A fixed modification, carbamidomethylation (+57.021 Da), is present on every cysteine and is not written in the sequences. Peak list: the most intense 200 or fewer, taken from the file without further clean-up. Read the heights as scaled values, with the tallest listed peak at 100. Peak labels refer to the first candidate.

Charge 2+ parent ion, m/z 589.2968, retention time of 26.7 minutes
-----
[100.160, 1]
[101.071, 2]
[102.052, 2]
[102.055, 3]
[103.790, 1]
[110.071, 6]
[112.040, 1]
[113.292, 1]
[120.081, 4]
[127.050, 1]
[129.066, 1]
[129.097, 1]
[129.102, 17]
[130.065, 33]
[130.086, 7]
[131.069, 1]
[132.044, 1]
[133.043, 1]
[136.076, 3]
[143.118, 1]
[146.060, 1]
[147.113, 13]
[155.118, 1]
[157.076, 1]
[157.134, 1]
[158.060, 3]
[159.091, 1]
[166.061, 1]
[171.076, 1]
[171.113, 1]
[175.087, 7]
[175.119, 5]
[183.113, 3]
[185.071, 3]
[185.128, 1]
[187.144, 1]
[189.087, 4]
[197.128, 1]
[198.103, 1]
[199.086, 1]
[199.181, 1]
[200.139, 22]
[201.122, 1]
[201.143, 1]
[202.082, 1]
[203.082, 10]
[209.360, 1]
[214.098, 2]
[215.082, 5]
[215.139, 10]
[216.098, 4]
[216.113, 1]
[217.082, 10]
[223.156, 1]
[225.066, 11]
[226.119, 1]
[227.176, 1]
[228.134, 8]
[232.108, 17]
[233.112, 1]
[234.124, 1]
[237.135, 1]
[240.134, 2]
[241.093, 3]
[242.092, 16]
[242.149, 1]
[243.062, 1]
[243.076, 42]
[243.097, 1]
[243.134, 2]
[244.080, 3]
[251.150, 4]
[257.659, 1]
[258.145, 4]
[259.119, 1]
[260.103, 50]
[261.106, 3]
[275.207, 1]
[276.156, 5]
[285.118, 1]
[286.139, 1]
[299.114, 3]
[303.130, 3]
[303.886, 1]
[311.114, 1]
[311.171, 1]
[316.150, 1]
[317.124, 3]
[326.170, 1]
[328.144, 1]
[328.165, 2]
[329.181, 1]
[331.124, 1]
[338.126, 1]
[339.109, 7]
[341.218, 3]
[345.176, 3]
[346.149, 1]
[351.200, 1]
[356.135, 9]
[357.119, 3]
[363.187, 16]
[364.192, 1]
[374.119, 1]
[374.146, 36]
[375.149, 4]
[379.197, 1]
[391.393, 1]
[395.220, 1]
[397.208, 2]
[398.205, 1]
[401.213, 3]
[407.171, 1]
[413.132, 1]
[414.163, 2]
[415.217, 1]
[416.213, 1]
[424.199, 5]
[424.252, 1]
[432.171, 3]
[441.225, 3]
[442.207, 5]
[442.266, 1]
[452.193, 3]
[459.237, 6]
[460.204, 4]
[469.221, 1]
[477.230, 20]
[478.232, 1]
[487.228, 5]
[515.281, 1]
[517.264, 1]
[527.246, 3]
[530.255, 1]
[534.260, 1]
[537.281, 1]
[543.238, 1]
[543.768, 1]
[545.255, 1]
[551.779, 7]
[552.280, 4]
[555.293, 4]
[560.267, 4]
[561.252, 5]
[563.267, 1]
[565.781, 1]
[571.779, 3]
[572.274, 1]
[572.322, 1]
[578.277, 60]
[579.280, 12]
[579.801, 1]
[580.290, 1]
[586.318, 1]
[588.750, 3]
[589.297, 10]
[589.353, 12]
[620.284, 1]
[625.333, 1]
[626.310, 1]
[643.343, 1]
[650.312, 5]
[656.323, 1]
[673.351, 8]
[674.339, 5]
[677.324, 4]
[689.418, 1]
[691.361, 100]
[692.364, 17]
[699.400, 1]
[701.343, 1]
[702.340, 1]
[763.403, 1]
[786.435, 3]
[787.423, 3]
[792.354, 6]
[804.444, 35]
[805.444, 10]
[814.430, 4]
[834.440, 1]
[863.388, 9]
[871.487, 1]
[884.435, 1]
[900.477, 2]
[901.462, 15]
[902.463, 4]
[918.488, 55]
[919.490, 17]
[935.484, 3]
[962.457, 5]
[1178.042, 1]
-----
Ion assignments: y1 +K (147.113), y2 +E (276.156), y3 +S (363.187), y4 +N (477.230), y5 +T (578.277), y6 +L (691.361), y7 +I (804.444), y8 +N (918.488), b2 +GW[+15.9949] (260.103), b3 +N (374.146), b4 +I (487.228), y1-H2O (129.102), y1-NH3 (130.086), y2-H2O (258.145), y3-H2O (345.176), y4-NH3 (460.204), y5-H2O (560.267), y5-NH3 (561.252), y6-H2O (673.351), y6-NH3 (674.339), y7-H2O (786.435), y7-NH3 (787.423), y8-H2O (900.477), y8-NH3 (901.462), y9-H2O++ (551.779), b2-H2O (242.092), b3-H2O (356.135), b3-NH3 (357.119), b4-H2O (469.221), a2 (232.108), a3 (346.149), a4 (459.237), precursor++ (589.297), internal LT-CO (187.144), internal SE-CO (189.087), internal LT-H2O (197.128), internal IL-CO (199.181), internal NI-CO (200.139), internal NS (202.082), internal LT (215.139), internal TN (216.098), internal SE (217.082), internal IL (227.176), internal NI (228.134), internal TNS-H2O (285.118), internal TNS (303.130), internal LTN-H2O (311.171), internal W[+15.9949]N (317.124), internal LTN (329.181), internal NSE (331.124), internal NIL (341.218), internal LTNS (416.213), internal TNSE (432.171), internal NILT (442.266), immonium E (102.055), immonium W (159.091), internal NI-CO iso1 (201.143), a2 iso1 (233.112), b2 iso1 (261.106), y3 iso1 (364.192), b3 iso1 (375.149), y4 iso1 (478.232), y9-H2O++ iso1 (552.280), y5 iso1 (579.280), y6 iso1 (692.364), y7 iso1 (805.444), y8-NH3 iso1 (902.463), y8 iso1 (919.490)
Best candidate: GW[+15.9949]NILTNSEK
Estimated confidence: favoured, 75%

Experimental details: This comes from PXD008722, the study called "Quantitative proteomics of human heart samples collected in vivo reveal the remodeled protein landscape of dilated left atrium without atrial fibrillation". Source organism: Homo sapiens. Digestion was done with trypsin. Spectra from Q Exactive, fragmentation method HCD.